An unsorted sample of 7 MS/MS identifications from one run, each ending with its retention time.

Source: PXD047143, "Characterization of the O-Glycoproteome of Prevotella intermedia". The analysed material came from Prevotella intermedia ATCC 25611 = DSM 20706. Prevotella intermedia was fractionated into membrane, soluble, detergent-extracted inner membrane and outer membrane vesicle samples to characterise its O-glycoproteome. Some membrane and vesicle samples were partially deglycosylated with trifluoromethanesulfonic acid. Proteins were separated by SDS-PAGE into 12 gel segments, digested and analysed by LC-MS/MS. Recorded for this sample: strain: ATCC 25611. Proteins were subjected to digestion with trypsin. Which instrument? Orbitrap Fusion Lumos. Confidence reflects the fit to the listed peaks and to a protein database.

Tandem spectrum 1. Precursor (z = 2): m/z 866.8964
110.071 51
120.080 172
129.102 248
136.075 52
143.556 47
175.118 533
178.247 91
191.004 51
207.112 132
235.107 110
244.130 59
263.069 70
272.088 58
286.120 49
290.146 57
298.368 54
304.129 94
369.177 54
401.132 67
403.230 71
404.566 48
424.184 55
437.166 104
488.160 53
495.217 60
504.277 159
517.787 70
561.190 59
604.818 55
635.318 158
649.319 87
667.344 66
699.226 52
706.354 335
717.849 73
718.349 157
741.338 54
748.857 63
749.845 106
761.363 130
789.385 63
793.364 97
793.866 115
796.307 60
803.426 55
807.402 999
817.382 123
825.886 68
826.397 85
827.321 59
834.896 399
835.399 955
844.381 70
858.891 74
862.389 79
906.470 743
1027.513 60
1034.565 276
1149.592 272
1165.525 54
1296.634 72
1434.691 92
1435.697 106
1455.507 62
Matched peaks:
| m/z | ion |
|---|---|
| 175.12 | y1+ |
| 290.15 | y2+ |
| 403.23 | y3+ |
| 504.28 | y4+ |
| 635.32 | y5+ |
| 706.35 | y6+ |
| 807.40 | y7+ |
| 906.47 | y8+ |
| 1034.57 | y9+ |
| 517.79 | y9++ |
| 1149.59 | y10+ |
| 1296.63 | y11+ |
| 749.85 | y13++ |
| 793.36 | y14++ |
| 235.11 | b2+ |
| 437.17 | b4+ |
| 699.23 | b6+ |
| 827.32 | b7+ |
| 789.39 | y7-H2O+ |
| 1434.69 | y13-CH4SO+ |
| 717.85 | y13-CH4SO++ |
| 741.34 | y13-NH3++ |
| 761.36 | y14-CH4SO++ |
| 304.13 | b3-H2O+ |
| 862.39 | b8-CH4SO+ |
| 1165.53 | b11-CH4SO+ |
| 207.11 | a2+ |
| 834.90 | precursor-CH4SO++ |
| 244.13 | internal-DK |
| 263.07 | internal-DM[+15.9949] |
| 120.08 | imm(F) |
| 793.87 | y14++ isotope |
| 1435.70 | y13-CH4SO+ isotope |
Possible peptides:
1. FSSDM[+15.9949]DKVTAMTLDR - 99%
RT: 32.6 min

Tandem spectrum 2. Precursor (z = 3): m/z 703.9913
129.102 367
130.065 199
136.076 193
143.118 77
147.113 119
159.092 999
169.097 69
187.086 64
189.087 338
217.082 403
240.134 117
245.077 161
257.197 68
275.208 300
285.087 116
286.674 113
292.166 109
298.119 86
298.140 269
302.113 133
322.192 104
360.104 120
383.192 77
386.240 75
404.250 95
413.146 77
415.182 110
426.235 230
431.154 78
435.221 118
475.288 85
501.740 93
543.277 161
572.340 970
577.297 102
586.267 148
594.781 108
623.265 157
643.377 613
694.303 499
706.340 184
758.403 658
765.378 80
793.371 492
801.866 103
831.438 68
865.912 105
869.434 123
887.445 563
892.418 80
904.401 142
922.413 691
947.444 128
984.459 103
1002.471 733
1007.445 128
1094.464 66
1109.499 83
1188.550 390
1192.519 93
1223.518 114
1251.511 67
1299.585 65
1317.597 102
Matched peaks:
| m/z | ion |
|---|---|
| 147.11 | y1+ |
| 275.21 | y2+ |
| 404.25 | y3+ |
| 475.29 | y4+ |
| 572.34 | y5+ |
| 286.67 | y5++ |
| 643.38 | y6+ |
| 322.19 | y6++ |
| 758.40 | y7+ |
| 887.45 | y8+ |
| 1002.47 | y9+ |
| 501.74 | y9++ |
| 1188.55 | y10+ |
| 594.78 | y10++ |
| 1317.60 | y11+ |
| 801.87 | y14++ |
| 865.91 | y15++ |
| 947.44 | y16++ |
| 217.08 | b2+ |
| 623.27 | b5+ |
| 694.30 | b6+ |
| 793.37 | b7+ |
| 922.41 | b8+ |
| 1223.52 | b10+ |
| 129.10 | y1-H2O+ |
| 257.20 | y2-H2O+ |
| 386.24 | y3-H2O+ |
| 869.43 | y8-H2O+ |
| 435.22 | y8-H2O++ |
| 984.46 | y9-H2O+ |
| 586.27 | y10-NH3++ |
| 1299.59 | y11-H2O+ |
| 904.40 | b8-H2O+ |
| 189.09 | a2+ |
| 765.38 | a7+ |
| 169.10 | internal-AP |
| 240.13 | internal-APA |
| 245.08 | internal-DE |
| 292.17 | internal-YK |
| 298.14 | internal-PAE |
| 302.11 | internal-WD |
| 360.10 | internal-DED |
| 413.15 | internal-EWD-H2O |
| 415.18 | internal-DAVE |
| 426.24 | internal-PAEK |
| 431.15 | internal-EWD |
| 136.08 | imm(Y) |
| 159.09 | imm(W) |
Possible peptides:
1. SEYKDAVEWDEDAPAEKK - 99%
RT: 28.2 min

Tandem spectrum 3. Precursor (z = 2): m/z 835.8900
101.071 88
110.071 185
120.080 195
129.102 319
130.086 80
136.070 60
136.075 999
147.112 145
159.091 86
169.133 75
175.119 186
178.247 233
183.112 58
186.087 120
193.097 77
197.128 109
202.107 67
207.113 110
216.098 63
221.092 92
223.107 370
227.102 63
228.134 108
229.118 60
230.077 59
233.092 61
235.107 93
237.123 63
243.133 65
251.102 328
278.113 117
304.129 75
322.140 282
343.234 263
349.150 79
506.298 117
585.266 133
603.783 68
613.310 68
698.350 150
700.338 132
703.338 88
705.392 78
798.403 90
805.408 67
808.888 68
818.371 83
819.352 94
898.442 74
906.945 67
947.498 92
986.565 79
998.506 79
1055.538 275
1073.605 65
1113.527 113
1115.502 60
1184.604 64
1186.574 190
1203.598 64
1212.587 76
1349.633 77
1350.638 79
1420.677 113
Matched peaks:
| m/z | ion |
|---|---|
| 147.11 | y1+ |
| 343.23 | y3+ |
| 506.30 | y4+ |
| 798.40 | y6+ |
| 998.51 | y8+ |
| 1055.54 | y9+ |
| 1186.57 | y10+ |
| 1349.63 | y11+ |
| 1420.68 | y12+ |
| 251.10 | b2+ |
| 322.14 | b3+ |
| 129.10 | y1-H2O+ |
| 130.09 | y1-NH3+ |
| 233.09 | b2-H2O+ |
| 304.13 | b3-H2O+ |
| 223.11 | a2+ |
| 169.13 | internal-PV-CO |
| 197.13 | internal-PV |
| 207.11 | internal-YA-CO |
| 235.11 | internal-YA |
| 243.13 | internal-IE |
| 136.08 | imm(Y) |
| 1350.64 | y11+ isotope |
Possible peptides:
1. SYAYMGSIEYYPVK - 99%
RT: 43.2 min

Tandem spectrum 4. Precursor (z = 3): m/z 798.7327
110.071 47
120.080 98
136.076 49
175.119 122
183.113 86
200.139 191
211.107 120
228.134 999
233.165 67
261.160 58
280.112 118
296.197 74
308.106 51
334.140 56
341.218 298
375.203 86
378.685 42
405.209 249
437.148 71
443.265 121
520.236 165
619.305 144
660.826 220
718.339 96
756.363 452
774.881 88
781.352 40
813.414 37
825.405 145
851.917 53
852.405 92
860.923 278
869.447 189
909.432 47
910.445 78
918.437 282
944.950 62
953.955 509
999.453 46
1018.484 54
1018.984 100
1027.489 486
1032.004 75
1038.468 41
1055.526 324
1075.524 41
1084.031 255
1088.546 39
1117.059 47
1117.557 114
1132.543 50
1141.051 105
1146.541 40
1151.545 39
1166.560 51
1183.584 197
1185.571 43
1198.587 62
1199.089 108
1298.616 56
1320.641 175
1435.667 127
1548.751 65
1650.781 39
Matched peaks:
| m/z | ion |
|---|---|
| 175.12 | y1+ |
| 405.21 | y3+ |
| 520.24 | y4+ |
| 619.31 | y5+ |
| 756.36 | y6+ |
| 378.69 | y6++ |
| 869.45 | y7+ |
| 1055.53 | y8+ |
| 1183.58 | y9+ |
| 1320.64 | y10+ |
| 660.83 | y10++ |
| 1435.67 | y11+ |
| 718.34 | y11++ |
| 1548.75 | y12+ |
| 774.88 | y12++ |
| 825.41 | y13++ |
| 860.92 | y14++ |
| 918.44 | y15++ |
| 953.96 | y16++ |
| 1027.49 | y17++ |
| 1084.03 | y18++ |
| 1141.05 | y19++ |
| 228.13 | b2+ |
| 341.22 | b3+ |
| 1166.56 | y9-NH3+ |
| 851.92 | y14-H2O++ |
| 909.43 | y15-H2O++ |
| 944.95 | y16-H2O++ |
| 1018.48 | y17-H2O++ |
| 1018.98 | y17-NH3++ |
| 1075.52 | y18-NH3++ |
| 1132.54 | y19-NH3++ |
| 211.11 | b2-NH3+ |
| 200.14 | a2+ |
| 233.17 | internal-LF-CO |
| 261.16 | internal-LF |
| 334.14 | internal-FAD |
| 375.20 | internal-NLF |
| 110.07 | imm(H) |
| 120.08 | imm(F) |
Possible peptides:
1. INLFADATLDHQWIHVDTER - 99%
RT: 46.2 min

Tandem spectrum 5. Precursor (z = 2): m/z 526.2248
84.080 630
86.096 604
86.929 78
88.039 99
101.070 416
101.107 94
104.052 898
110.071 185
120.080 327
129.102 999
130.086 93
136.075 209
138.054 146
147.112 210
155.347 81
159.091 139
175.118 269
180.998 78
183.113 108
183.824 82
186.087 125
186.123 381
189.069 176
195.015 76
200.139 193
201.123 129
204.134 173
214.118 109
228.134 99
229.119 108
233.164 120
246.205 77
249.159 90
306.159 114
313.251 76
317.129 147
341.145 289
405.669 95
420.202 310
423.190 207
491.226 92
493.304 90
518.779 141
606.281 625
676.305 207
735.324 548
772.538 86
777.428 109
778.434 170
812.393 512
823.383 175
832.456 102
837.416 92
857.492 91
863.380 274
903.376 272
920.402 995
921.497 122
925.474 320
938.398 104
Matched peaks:
| m/z | ion |
|---|---|
| 175.12 | y1+ |
| 306.16 | y2+ |
| 420.20 | y3+ |
| 606.28 | y4+ |
| 735.32 | y5+ |
| 863.38 | y6+ |
| 920.40 | y7+ |
| 189.07 | b2+ |
| 317.13 | b3+ |
| 423.19 | y6-H2O++ |
| 903.38 | y7-NH3+ |
| 101.07 | imm(Q) |
| 104.05 | imm(M) |
| 159.09 | imm(W) |
Possible peptides:
1. MGQEWNMR - 99%
RT: 29.4 min

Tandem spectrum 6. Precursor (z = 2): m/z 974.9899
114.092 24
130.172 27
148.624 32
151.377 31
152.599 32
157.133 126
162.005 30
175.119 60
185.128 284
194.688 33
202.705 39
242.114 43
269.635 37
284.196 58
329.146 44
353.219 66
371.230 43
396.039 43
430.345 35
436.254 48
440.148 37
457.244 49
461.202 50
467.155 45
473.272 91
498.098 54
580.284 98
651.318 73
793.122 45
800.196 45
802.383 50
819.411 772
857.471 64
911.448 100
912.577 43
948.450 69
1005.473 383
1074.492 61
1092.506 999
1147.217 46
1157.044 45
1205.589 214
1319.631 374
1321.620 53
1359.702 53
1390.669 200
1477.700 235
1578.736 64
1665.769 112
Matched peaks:
| m/z | ion |
|---|---|
| 175.12 | y1+ |
| 580.28 | y4+ |
| 651.32 | y5+ |
| 819.41 | y7+ |
| 948.45 | y8+ |
| 1005.47 | y9+ |
| 1092.51 | y10+ |
| 1205.59 | y11+ |
| 1319.63 | y12+ |
| 1390.67 | y13+ |
| 1477.70 | y14+ |
| 1578.74 | y15+ |
| 1665.77 | y16+ |
| 185.13 | b2+ |
| 284.20 | b3+ |
| 371.23 | b4+ |
| 857.47 | b9+ |
| 802.38 | y7-NH3+ |
| 1074.49 | y10-H2O+ |
| 353.22 | b4-H2O+ |
| 157.13 | a2+ |
Possible peptides:
1. AIVSTSANISGEPAAQNYR - 99%
RT: 33.5 min

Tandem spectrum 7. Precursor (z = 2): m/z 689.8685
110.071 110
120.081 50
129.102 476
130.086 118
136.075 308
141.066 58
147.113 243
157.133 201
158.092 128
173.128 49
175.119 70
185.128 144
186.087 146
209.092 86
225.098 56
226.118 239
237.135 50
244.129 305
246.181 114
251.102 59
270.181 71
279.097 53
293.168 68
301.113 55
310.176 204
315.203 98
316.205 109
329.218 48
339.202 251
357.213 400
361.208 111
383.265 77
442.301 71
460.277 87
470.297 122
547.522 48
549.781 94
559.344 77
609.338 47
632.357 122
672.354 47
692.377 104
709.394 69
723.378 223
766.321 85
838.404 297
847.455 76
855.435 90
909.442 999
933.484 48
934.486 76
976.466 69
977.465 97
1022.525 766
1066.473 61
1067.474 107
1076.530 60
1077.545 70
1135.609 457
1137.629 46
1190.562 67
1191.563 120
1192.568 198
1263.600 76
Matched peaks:
| m/z | ion |
|---|---|
| 175.12 | y1+ |
| 609.34 | y5+ |
| 723.38 | y6+ |
| 838.40 | y7+ |
| 909.44 | y8+ |
| 1022.53 | y9+ |
| 1135.61 | y10+ |
| 632.36 | y11++ |
| 244.13 | b2+ |
| 357.21 | b3+ |
| 470.30 | b4+ |
| 158.09 | y1-NH3+ |
| 226.12 | b2-H2O+ |
| 339.20 | b3-H2O+ |
| 329.22 | a3+ |
| 442.30 | a4+ |
| 157.13 | internal-IA-CO |
| 185.13 | internal-IA |
| 301.11 | internal-ADN |
| 136.08 | imm(Y) |
Possible peptides:
1. DKLIADNYASIR - 99%
RT: 33.0 min